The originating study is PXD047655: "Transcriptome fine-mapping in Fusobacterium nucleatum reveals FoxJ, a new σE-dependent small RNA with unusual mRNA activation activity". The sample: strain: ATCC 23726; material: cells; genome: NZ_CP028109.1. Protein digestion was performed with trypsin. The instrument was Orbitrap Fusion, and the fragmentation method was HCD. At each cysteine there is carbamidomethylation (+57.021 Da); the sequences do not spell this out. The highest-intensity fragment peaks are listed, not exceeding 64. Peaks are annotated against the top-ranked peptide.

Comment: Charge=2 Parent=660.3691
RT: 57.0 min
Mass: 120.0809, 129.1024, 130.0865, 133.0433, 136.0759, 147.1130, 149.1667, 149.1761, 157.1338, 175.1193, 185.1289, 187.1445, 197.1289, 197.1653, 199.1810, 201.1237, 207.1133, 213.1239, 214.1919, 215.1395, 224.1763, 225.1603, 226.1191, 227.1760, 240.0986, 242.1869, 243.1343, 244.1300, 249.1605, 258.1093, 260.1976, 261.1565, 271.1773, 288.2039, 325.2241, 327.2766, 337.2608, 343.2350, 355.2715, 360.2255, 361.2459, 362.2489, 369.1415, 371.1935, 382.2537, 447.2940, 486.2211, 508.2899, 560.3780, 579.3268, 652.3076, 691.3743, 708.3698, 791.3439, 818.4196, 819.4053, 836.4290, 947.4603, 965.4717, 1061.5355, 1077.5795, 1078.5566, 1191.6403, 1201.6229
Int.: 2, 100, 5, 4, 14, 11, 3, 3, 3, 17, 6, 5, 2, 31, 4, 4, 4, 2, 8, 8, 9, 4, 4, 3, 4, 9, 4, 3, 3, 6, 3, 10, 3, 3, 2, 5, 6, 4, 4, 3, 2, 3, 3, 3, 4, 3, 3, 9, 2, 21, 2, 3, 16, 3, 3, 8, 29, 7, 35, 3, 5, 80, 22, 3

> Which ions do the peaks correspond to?
136.0759,imm Y
175.1193,y1
199.1810,IL-CO internal
214.1919,a2
215.1395,LE-CO internal
224.1763,b2-H2O
225.1603,b2-NH3
227.1760,IL internal
240.0986,EQ-H2O internal
242.1869,b2
243.1343,LE internal
258.1093,EQ internal
271.1773,y2-NH3
288.2039,y2
327.2766,a3
337.2608,b3-H2O
355.2715,b3
371.1935,LEQ internal
508.2899,y4
579.3268,y5
708.3698,y6
818.4196,y7-H2O
819.4053,y7-NH3
836.4290,y7
947.4603,y8-H2O
965.4717,y8
1061.5355,y9-NH3
1078.5566,y9
1191.6403,y10

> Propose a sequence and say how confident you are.
KILEQEAGYLR
Probability: 99%

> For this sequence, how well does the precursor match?
The calculated value is m/z 660.3695, and the resulting error is -0.6 ppm.

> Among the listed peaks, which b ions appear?
b2 and b3.